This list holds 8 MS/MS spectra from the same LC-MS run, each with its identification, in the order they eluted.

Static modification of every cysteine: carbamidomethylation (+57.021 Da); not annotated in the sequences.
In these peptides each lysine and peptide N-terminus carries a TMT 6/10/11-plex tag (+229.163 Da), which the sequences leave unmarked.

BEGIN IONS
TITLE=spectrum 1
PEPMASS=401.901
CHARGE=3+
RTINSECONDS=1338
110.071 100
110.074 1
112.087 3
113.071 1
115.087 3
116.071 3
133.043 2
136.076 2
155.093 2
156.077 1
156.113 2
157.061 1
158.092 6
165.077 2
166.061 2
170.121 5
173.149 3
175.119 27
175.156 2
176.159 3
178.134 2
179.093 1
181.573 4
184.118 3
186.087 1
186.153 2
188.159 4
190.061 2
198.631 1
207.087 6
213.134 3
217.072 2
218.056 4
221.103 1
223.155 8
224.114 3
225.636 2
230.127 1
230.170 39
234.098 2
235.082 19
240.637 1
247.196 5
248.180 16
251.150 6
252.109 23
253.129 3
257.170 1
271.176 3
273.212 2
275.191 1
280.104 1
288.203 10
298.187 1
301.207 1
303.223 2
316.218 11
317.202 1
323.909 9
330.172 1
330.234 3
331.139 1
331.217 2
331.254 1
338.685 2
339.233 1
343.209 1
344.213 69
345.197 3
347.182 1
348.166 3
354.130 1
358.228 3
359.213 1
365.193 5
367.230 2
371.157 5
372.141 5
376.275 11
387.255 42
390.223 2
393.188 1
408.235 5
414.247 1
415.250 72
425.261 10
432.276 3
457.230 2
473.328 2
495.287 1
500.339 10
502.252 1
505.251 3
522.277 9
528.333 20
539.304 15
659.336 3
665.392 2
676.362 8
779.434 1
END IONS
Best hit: NAIHNHIR
Posterior probability: 99%
Modifications: only the fixed ones
Chemical formula: C49[13C]4H87N18[15N]O13
Theoretical neutral mass: 1202.6835 Da
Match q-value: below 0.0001
Assignments: y1 (175.119); y2 (288.203); y3 (425.261); y3(2+) (213.134); y4 (539.304); y5 (676.362); y5(2+) (338.685); b1 (344.213); b2 (415.250); b3 (528.333); b4 (665.392); b5 (779.434); b5(2+) (390.223); y1-NH3 (158.092); y2-NH3 (271.176); y3-NH3 (408.235); y4-NH3 (522.277); y5-NH3 (659.336); y5-NH3(2+) (330.172); a1 (316.218); a2 (387.255); a3 (500.339); internal IH-CO (223.155); internal HN-CO (224.114); internal IH (251.150); internal HN (252.109); internal IHN (365.193); internal IHNH (502.252); H immonium (110.071); R-NH3 immonium (112.087); tag ion (230.170)

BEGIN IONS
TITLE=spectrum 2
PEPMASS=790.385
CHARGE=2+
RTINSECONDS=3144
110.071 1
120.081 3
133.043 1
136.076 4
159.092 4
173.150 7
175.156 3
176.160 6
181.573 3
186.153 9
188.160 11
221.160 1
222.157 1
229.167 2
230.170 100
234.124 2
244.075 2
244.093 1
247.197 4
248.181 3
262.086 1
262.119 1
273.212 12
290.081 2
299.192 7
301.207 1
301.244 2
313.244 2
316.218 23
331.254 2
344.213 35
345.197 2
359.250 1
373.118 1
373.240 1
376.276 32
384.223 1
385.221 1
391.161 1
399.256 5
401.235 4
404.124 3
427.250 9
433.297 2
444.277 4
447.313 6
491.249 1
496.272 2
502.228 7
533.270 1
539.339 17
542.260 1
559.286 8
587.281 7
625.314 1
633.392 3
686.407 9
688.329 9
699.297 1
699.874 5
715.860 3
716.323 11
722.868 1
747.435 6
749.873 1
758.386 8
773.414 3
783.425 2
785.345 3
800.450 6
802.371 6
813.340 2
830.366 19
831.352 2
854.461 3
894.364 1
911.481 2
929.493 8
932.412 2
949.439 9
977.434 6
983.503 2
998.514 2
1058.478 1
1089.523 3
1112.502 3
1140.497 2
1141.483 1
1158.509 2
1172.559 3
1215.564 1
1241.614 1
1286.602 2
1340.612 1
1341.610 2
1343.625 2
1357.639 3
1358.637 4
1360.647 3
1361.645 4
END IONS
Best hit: NM(ox)CENFYK
Posterior probability: 99%
Modifications: oxidation on M2
Chemical formula: C63[13C]8H108N14[15N]2O20S2
Theoretical neutral mass: 1578.7576 Da
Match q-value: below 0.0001
Assignments: y1 (376.276); y2 (539.339); y3 (686.407); y4 (800.450); y5 (929.493); y6 (1089.523); b1 (344.213); b2 (491.249); b5 (894.364); y1-NH3 (359.250); y4-NH3 (783.425); y5-H2O (911.481); y7-CH4SO (1172.559); b2-CH4SO (427.250); b3-CH4SO (587.281); b4-CH4SO (716.323); b5-CH4SO (830.366); b6-CH4SO (977.434); b7-CH4SO (1140.497); a1 (316.218); precursor-CH4SO(2+) (758.386); internal ENF (391.161); internal CEN (404.124); F immonium (120.081); C(cam) immonium (133.043); Y immonium (136.076); tag ion (230.170)

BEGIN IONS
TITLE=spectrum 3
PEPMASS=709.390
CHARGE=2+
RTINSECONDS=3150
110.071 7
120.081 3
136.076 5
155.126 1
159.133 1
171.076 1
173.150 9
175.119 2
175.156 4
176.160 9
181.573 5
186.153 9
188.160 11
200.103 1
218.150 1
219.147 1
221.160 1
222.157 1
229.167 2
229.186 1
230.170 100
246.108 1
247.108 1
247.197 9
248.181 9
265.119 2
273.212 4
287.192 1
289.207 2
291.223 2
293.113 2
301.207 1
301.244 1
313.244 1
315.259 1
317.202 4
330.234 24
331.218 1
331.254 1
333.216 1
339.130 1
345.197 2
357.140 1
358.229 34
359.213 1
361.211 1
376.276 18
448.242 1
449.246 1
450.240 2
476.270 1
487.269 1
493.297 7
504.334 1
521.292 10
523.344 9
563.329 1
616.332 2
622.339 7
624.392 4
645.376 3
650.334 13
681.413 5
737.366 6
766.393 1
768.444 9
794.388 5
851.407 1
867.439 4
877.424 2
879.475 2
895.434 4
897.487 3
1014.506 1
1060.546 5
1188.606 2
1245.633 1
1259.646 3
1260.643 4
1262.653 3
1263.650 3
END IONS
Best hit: QYESGTFK
Posterior probability: 99%
Modifications: only the fixed ones
Chemical formula: C59[13C]8H102N12[15N]2O19
Theoretical neutral mass: 1416.7655 Da
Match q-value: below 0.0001
Assignments: y1 (376.276); y2 (523.344); y3 (624.392); y4 (681.413); y5 (768.444); y6 (897.487); y6(2+) (449.246); y7 (1060.546); b1 (358.229); b2 (521.292); b3 (650.334); b4 (737.366); b5 (794.388); b6 (895.434); y6-H2O (879.475); b6-H2O (877.424); a1 (330.234); a2 (493.297); a3 (622.339); a5 (766.393); a6 (867.439); internal SGT (246.108); internal YE-CO (265.119); internal YE (293.113); F immonium (120.081); Y immonium (136.076); tag ion (230.170)

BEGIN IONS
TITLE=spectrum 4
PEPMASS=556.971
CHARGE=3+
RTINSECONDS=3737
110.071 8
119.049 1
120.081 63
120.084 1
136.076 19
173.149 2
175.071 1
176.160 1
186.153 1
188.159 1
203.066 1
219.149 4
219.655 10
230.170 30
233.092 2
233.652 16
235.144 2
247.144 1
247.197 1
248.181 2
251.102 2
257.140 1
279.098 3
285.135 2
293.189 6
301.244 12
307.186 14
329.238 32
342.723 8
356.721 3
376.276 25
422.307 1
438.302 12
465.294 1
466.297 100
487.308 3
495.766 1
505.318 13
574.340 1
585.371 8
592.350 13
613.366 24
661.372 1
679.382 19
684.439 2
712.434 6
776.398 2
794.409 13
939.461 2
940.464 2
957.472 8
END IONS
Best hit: VHFVYDSSEK
Posterior probability: 99%
Modifications: only the fixed ones
Chemical formula: C71[13C]8H119N15[15N]2O22
Theoretical neutral mass: 1667.8925 Da
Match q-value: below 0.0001
Assignments: y1 (376.276); y2 (505.318); y3 (592.350); y4 (679.382); y5 (794.409); y6 (957.472); b1 (329.238); b2 (466.297); b2(2+) (233.652); b3 (613.366); b3(2+) (307.186); b4 (712.434); b4(2+) (356.721); b6(2+) (495.766); y2-H2O (487.308); y3-H2O (574.340); y4-H2O (661.372); y5-H2O (776.398); y6-H2O (939.461); a1 (301.244); a2 (438.302); a3 (585.371); a4 (684.439); internal SS (175.071); internal DS (203.066); internal FV-CO (219.149); internal FV (247.144); internal YD-CO (251.102); internal HF-CO (257.140); internal YD (279.098); internal HF (285.135); H immonium (110.071); F immonium (120.081); Y immonium (136.076); tag ion (230.170); y6-H2O iso1 (940.464)

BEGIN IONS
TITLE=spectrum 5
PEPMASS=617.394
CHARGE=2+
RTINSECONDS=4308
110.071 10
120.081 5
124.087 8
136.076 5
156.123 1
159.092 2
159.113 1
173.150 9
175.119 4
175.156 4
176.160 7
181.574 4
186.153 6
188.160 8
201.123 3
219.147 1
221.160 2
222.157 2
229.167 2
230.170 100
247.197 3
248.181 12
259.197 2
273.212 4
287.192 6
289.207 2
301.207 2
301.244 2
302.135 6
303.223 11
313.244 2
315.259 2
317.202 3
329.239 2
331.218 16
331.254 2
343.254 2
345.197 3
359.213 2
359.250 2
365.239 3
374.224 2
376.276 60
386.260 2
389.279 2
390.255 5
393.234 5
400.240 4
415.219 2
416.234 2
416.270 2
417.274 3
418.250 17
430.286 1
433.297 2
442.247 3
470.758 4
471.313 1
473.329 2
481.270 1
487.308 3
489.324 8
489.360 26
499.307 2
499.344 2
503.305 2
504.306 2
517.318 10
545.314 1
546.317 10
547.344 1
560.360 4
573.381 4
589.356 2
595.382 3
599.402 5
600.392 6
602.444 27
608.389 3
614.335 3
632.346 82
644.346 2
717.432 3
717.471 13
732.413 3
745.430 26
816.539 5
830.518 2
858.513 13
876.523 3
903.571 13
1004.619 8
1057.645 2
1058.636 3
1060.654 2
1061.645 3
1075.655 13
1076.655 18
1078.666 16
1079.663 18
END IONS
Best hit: TSVDIIK
Posterior probability: 95%
Modifications: only the fixed ones
Chemical formula: C50[13C]8H102N10[15N]2O16
Theoretical neutral mass: 1232.7746 Da
Assignments: y1 (376.276); y2 (489.360); y3 (602.444); y4 (717.471); y5 (816.539); y6 (903.571); b1 (331.218); b2 (418.250); b3 (517.318); b4 (632.346); b5 (745.430); b6 (858.513); y1-NH3 (359.250); b2-H2O (400.240); b3-H2O (499.307); b4-H2O (614.335); a1 (303.223); a2 (390.255); a3 (489.324); a5 (717.432); a6 (830.518); precursor-H2O(2+) (608.389); internal SVD (302.135); internal SVDI (415.219); tag ion (230.170)

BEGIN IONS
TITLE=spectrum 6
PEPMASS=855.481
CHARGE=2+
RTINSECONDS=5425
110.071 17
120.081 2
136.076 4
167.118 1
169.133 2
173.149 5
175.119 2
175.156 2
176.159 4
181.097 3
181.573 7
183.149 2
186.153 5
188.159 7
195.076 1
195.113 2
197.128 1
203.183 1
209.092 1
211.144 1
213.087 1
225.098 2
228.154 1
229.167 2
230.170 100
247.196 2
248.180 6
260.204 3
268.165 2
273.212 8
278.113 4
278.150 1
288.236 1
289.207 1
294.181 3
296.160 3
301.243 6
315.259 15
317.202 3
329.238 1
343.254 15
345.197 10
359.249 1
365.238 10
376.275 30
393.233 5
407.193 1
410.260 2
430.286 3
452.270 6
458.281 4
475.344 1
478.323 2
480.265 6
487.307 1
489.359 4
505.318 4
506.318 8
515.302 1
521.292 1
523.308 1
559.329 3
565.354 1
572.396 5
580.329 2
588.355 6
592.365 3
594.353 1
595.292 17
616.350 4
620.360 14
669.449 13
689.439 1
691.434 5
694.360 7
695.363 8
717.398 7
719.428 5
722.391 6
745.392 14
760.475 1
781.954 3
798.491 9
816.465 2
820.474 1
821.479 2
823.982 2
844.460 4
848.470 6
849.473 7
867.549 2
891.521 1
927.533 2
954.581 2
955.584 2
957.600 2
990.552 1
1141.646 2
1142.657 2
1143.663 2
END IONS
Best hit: IYNVEPLM(ox)EK
Posterior probability: 99%
Modifications: oxidation on M8
Chemical formula: C72[13C]8H130N14[15N]2O22S
Theoretical neutral mass: 1708.9475 Da
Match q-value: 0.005
Assignments: y1 (376.275); y2 (505.318); b1 (343.254); b2 (506.318); b3 (620.360); b4 (719.428); b5 (848.470); y1-NH3 (359.249); y2-H2O (487.307); y3-CH4SO (588.355); y5-CH4SO (798.491); y6-CH4SO (927.533); b8-CH4SO (1141.646); a1 (315.259); a2 (478.323); a3 (592.365); a4 (691.434); a5 (820.474); Y immonium (136.076); tag ion (230.170); b8-CH4SO iso1 (1142.657)

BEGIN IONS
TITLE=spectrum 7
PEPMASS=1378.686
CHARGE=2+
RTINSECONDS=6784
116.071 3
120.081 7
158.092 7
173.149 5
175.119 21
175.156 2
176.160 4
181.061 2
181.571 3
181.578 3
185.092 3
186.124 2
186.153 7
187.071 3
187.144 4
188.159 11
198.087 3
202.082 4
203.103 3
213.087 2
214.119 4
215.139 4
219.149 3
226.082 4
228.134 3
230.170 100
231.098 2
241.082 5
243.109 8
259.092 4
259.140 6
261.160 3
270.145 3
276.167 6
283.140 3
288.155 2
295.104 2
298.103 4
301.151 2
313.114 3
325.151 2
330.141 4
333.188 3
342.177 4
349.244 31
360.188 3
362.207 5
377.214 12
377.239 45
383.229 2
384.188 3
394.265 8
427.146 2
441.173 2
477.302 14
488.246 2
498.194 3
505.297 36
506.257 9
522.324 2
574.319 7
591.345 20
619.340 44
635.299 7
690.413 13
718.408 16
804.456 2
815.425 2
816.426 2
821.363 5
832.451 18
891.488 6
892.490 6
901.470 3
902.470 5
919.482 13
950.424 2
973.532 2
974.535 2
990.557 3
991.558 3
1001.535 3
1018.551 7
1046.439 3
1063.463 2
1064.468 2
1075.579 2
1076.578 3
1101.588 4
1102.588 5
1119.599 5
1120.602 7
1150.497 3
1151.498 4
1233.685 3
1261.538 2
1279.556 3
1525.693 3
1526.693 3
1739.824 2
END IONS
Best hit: FQNVNSVTLFVQSNQGEEETTR
Posterior probability: 99%
Modifications: only the fixed ones
Chemical formula: C115[13C]4H187N32[15N]O42
Theoretical neutral mass: 2755.3616 Da
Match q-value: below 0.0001
Assignments: y1 (175.119); y2 (276.167); y3 (377.214); y4 (506.257); y5 (635.299); y7 (821.363); y9 (1063.463); y10 (1150.497); b1 (377.239); b2 (505.297); b3 (619.340); b4 (718.408); b5 (832.451); b6 (919.482); b7 (1018.551); b8 (1119.599); y1-NH3 (158.092); y2-NH3 (259.140); y3-NH3 (360.188); y4-H2O (488.246); y9-NH3 (1046.439); y11-NH3 (1261.538); b5-NH3 (815.425); b6-H2O (901.470); b8-H2O (1101.588); a1 (349.244); a2 (477.302); a3 (591.345); a4 (690.413); a5 (804.456); a6 (891.488); a7 (990.557); internal TT-H2O (185.092); internal NV-CO (186.124); internal GE (187.071); internal TL-CO (187.144); internal NS (202.082); internal TT (203.103); internal ET-H2O (213.087); internal NV (214.119); internal TL (215.139); internal VQ (228.134); internal ET (231.098); internal EE-H2O (241.082); internal QN (243.109); internal EE (259.092); internal LF (261.160); internal SVT-H2O (270.145); internal VNS-H2O (283.140); internal SVT (288.155); internal VNS (301.151); internal QSN (330.141); internal QNV (342.177); internal TLF (362.207); F immonium (120.081); tag ion (230.170); a6 iso1 (892.490); a7 iso1 (991.558); y9 iso1 (1064.468); b8 iso1 (1120.602); y10 iso1 (1151.498)

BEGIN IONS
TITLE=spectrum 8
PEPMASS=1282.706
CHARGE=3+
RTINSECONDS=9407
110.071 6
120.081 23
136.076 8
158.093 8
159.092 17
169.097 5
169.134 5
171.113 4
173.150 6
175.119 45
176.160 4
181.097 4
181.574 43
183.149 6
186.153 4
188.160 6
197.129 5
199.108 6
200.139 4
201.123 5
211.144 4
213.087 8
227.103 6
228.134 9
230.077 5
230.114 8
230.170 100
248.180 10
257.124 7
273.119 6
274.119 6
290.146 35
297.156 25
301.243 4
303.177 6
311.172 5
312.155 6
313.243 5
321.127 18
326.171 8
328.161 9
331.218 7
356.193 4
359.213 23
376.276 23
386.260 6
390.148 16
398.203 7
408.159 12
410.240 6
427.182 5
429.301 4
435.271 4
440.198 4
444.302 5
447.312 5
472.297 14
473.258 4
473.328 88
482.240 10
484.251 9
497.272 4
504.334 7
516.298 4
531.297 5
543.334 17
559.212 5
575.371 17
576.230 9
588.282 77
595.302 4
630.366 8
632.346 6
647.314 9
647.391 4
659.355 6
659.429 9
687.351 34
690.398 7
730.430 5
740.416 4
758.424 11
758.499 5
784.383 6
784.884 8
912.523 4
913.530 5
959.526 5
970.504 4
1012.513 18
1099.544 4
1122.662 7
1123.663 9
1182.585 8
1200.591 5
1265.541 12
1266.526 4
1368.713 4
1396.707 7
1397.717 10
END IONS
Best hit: GGEDVPLDSTPVPAQLSQNLEVAAATQVAVSVPK
Posterior probability: 90%
Modifications: only the fixed ones
Chemical formula: C163[13C]8H283N41[15N]2O56
Theoretical neutral mass: 3845.0828 Da
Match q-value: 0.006
Assignments: y1 (376.276); y2 (473.328); y4 (659.429); y5 (758.499); y16(2+) (913.530); b3 (473.258); b4 (588.282); b5 (687.351); b8 (1012.513); b9 (1099.544); b10 (1200.591); b12 (1396.707); b10-H2O (1182.585); a5 (659.355); a12 (1368.713); internal PAQ (297.156); internal DVP (312.155); internal PLD (326.171); internal QNL (356.193); internal PAQL (410.240); internal PAQLS (497.272); tag ion (230.170); b12 iso1 (1397.717)

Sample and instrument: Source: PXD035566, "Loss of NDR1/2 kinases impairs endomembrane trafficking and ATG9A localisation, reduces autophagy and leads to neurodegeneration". The sample comes from Mus musculus. The study asks how loss of the kinases NDR1 and NDR2 in neurons affects brain proteostasis, endocytosis and autophagy. Hippocampi from five neuron-specific Ndr1/2 double knockout mice and five control littermates at postnatal day 20 were TMT 10-plex labelled and analysed for total proteome and phosphoproteome. Only two runs are deposited: one high-pH fraction of the total proteome acquired with two fragmentation methods. Experimental condition: strain: C57BL/6J background; material: hippocampus; time: postnatal day 20; extract: total proteome (phospho-enrichment flow-through), high-pH reversed-phase fraction; tmt mix: 5 control and 5 Ndr1/2 double knockout hippocampi; fraction: high-pH fraction 4. Enzyme used for proteolysis: trypsin. MS instrument: Orbitrap Eclipse | fragmentation: HCD.